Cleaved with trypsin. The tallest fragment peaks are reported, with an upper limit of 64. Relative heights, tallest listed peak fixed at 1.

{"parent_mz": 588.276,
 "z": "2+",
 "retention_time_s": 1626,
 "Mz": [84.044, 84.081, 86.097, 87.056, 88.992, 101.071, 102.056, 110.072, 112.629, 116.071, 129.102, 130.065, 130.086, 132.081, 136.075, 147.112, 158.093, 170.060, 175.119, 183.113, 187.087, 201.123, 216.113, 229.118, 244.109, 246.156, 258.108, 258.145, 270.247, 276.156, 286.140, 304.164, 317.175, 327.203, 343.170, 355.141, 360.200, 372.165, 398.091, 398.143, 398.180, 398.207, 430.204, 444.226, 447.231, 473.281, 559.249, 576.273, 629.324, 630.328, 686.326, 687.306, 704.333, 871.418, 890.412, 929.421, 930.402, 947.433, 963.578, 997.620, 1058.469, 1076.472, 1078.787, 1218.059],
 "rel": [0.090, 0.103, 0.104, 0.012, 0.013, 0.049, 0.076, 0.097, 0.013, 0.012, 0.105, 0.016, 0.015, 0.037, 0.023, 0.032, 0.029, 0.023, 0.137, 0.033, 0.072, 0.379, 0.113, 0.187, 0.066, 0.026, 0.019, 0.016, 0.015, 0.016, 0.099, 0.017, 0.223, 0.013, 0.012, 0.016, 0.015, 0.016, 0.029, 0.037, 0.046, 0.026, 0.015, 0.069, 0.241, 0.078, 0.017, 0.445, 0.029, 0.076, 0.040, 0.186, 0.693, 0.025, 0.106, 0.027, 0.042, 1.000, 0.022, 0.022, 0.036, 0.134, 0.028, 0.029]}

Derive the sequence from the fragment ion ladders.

Neutral mass 1174.537 Da (precursor m/z 588.276, 2+).

y series (read from the C-terminus; start 19.018, water plus a proton):
y1 175.119: +156.101 = R
y2 246.156: +71.037 = A
y3 360.200: +114.044 = N
y4 447.231: +87.031 = S
y5 576.273: +129.042 = E
y6 704.333: +128.060 = Q
y7 890.412: +186.079 = W
y8 947.433: +57.021 = G
y9 1076.472: +129.039 = E
From the last y ion up to MH+: 99.07 = V

b series, read from the N-terminus, beginning at a proton (1.007):
b2 229.118: +228.111 = a gap, perhaps D + L/I, or E + V, or M + P
b3 286.140: +57.022 = G
b? 930.402: +644.262 = unidentified residues
Last b -> MH+ - H2O (whole peptide): 227.13 = a gap, perhaps A + R, or L/I + N, or Q + V

Calculated mass 1174.537 Da; matched peptide VEGWQESNAR.

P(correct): 99%
Peaks accounted for:
84.04 → E-H2O immonium
87.06 → N immonium
101.07 → Q immonium
102.06 → E immonium
158.09 → y_1-NH3+
175.12 → y_1+
201.12 → a_2+
216.11 → internal GW-CO
229.12 → b_2+
244.11 → internal GW
246.16 → y_2+
258.11 → internal QE
258.15 → a_3+
286.14 → b_3+
343.17 → y_3-NH3+
360.20 → y_3+
372.17 → internal GWQ
430.20 → y_4-NH3+
447.23 → y_4+
559.25 → y_5-NH3+
576.27 → y_5+
686.33 → y_6-H2O+
687.31 → y_6-NH3+
704.33 → y_6+
890.41 → y_7+
929.42 → y_8-H2O+
930.40 → b_8+
947.43 → y_8+
1058.47 → y_9-H2O+
1076.47 → y_9+